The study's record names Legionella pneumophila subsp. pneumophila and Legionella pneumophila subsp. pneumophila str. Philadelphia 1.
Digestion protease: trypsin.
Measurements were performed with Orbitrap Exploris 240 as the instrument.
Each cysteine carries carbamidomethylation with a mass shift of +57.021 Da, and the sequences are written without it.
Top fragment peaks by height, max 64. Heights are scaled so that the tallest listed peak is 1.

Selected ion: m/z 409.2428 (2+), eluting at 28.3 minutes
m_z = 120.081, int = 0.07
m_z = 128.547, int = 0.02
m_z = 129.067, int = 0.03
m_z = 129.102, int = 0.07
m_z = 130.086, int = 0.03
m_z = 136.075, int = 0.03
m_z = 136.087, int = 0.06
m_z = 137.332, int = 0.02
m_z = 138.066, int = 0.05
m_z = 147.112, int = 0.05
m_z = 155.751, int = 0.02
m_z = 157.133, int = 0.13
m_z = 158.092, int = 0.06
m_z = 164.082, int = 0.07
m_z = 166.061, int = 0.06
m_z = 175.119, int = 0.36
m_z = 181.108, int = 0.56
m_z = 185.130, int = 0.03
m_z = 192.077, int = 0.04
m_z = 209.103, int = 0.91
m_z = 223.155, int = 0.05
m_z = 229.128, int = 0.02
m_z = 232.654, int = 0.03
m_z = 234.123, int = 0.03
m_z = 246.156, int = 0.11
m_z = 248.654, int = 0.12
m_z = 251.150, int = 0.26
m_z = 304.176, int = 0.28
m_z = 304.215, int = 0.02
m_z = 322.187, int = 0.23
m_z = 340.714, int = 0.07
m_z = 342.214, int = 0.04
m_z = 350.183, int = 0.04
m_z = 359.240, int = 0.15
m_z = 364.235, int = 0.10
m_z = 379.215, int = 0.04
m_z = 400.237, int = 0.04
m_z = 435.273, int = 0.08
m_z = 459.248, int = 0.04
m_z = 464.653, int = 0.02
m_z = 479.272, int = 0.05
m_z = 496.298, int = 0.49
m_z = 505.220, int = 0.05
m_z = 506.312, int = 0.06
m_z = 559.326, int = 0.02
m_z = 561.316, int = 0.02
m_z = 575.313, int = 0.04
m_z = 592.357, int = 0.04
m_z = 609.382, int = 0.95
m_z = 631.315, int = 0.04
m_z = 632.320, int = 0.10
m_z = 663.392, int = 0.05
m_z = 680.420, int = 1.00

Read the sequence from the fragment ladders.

The neutral mass of the precursor (m/z 409.2428, 2+) is 816.471 Da.

y ions: C-terminus first, starting mass water plus a proton (19.018):
y1 175.119: +156.101 = R
y2 246.156: +71.037 = A
y3 359.240: +113.084 = L/I
y4 496.298: +137.058 = H
y5 609.382: +113.084 = L/I
y6 680.420: +71.038 = A
From: last y ion; to: whole peptide (MH+); difference: 137.06 = H

The b ions, taken from the N-terminus, build up from a proton (1.007):
b2 209.103: +208.096 = tentatively A + H, order unknown
b3 322.187: +113.084 = L/I
b4 459.248: +137.061 = H
Spacing between the final b ion and MH+ minus water: 340.22 = a gap of unknown composition

The peptide matched here is HALHLAR; its mass is calculated as 816.472 Da. The ladders do not distinguish L from I.

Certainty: 99%
Peak assignments: {"y1": 175.119, "y2": 246.156, "y3": 359.240, "y4": 496.298, "y4++": 248.654, "y5": 609.382, "y6": 680.420, "y6++": 340.714, "b2": 209.103, "b3": 322.187, "b4": 459.248, "y1-NH3": 158.092, "y2-NH3": 229.128, "y3-NH3": 342.214, "y4-NH3": 479.272, "y5-NH3": 592.357, "y6-NH3": 663.392, "b3-H2O": 304.176, "a2": 181.108, "prec-H2O++": 400.237, "int AL-CO": 157.133, "int AL": 185.130, "int LH-CO": 223.155, "int LH": 251.150, "int LHL": 364.235, "int ALHL": 435.273}